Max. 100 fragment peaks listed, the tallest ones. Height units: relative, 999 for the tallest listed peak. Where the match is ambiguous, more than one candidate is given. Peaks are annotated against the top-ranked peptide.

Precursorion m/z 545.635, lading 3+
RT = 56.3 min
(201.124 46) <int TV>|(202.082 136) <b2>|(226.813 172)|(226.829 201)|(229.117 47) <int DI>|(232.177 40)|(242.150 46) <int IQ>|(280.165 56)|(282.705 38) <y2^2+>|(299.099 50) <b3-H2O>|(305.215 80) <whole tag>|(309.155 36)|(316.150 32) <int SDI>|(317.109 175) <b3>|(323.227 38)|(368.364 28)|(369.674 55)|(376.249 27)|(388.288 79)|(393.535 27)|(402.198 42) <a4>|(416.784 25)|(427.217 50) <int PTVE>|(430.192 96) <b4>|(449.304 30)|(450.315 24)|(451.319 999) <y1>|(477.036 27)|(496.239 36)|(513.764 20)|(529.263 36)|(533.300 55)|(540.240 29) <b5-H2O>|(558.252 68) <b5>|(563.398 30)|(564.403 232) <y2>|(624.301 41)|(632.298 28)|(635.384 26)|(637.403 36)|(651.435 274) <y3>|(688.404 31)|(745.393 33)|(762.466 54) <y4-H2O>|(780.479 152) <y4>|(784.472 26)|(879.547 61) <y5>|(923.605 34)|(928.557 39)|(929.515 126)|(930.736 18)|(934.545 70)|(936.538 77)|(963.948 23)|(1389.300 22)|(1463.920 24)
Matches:
#1 NSDIQPTVESLK[+304.2071]: very strong, 99%
Mods: a TMTpro tag on K12
Formula: C64[13C]7H120N16[15N]2O25
Calculated mass: 1633.8848 Da
Share of listed intensity explained: 61%

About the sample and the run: Digestion was done with trypsin. Note that the instrument was Orbitrap Fusion Lumos.